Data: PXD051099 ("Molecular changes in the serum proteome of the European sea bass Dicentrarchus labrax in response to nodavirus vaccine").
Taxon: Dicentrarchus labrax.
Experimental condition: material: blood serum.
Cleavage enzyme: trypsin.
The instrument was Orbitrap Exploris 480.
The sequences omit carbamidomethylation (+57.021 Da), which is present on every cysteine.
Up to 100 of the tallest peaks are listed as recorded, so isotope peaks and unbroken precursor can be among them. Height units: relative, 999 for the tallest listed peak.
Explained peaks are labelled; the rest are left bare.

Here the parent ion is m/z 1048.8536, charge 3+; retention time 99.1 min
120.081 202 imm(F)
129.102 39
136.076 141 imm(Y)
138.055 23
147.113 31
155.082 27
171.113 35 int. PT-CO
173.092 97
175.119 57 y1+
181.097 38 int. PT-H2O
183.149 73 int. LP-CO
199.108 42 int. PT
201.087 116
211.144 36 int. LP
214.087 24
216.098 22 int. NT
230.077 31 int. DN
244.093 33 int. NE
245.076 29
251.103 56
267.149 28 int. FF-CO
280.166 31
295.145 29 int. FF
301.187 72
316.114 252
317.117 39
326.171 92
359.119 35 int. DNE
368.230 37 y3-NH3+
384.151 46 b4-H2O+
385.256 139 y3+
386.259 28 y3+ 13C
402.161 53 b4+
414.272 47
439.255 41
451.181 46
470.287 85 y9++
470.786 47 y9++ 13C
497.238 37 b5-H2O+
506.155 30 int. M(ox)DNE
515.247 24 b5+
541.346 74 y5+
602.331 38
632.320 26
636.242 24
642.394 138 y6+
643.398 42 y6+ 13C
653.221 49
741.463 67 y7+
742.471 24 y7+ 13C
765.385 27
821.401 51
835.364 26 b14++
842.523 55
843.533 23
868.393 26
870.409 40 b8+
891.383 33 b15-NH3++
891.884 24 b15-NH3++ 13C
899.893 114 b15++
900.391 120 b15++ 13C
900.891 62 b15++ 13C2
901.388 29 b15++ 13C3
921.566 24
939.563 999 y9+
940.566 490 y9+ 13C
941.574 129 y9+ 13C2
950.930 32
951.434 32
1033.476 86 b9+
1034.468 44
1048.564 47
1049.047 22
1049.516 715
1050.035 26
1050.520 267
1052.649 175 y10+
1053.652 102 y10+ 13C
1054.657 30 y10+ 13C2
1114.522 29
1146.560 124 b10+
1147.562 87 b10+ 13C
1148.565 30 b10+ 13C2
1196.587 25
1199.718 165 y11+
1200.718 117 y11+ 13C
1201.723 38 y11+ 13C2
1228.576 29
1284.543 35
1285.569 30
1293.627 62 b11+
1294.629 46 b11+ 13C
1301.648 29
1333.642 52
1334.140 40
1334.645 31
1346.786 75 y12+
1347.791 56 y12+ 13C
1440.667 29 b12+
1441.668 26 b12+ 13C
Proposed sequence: ADNTIFAHYIFM(ox)DNEFFLPTVTGVPLR, 99%
Error: -1.2 ppm
Backbone bonds with an ion: 17 of 26
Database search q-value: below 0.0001
Precursor neutral mass: 3143.539 Da
Residues whose order the peaks leave open: A1-T4, F6-H8, D13-N14, P19-T20, G23-V24, P25-L26